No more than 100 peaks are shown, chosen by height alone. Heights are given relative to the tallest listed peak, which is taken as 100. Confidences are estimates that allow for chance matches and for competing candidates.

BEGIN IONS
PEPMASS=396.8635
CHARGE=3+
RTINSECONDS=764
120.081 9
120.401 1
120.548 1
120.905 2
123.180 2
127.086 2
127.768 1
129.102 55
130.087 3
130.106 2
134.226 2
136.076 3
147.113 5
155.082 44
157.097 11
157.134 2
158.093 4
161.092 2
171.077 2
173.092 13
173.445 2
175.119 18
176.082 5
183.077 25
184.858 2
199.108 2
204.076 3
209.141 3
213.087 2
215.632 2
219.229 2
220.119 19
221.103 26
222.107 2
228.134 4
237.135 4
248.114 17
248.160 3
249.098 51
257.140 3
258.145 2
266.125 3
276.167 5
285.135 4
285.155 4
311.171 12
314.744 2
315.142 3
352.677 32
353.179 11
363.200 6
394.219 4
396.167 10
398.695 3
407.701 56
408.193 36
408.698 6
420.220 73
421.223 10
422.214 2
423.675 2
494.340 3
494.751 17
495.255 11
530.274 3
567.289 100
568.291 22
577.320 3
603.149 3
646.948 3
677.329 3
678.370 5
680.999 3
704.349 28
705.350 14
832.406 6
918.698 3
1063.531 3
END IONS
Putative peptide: EAGVQHFGSTR, 0.99
Modified residues: none; Matched intensity: 68%; Protein match: Protein-export membrane protein SecF (secF, A0A2K8UFY5); Residues: 74-84; Protein's organism: Candidatus Thiodictyon; Precursor neutral mass: 1187.569 Da; Residues the ladder does not order: G3-V4
Peak labels: 120.081 is imm(F); 129.102 is internal GV-CO; 130.106 is internal GV-CO 13C; 157.097 is internal GV; 158.093 is y1-NH3; 173.092 is a2; 175.119 is y1; 183.077 is b2-H2O; 228.134 is internal VQ; 257.140 is internal HF-CO; 266.125 is internal QH; 276.167 is y2; 285.135 is internal HF; 285.155 is internal GVQ; 352.677 is y6^2+; 353.179 is y6^2+ 13C; 363.200 is y3; 407.701 is y7-H2O^2+; 408.193 is y7-NH3^2+; 408.698 is y7-NH3^2+ 13C; 420.220 is y4; 421.223 is y4 13C; 422.214 is internal GVQH; 494.751 is y9^2+; 495.255 is y9^2+ 13C; 530.274 is y10^2+; 567.289 is y5; 568.291 is y5 13C; 704.349 is y6; 705.350 is y6 13C; 832.406 is y7

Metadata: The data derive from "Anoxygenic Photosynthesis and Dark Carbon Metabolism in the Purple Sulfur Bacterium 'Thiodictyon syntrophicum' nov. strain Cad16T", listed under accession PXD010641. Organism(s): Candidatus Thiodictyon syntrophicum str. Cad16. Digestion was done with trypsin. Data were collected with HCD fragmentation on Q Exactive.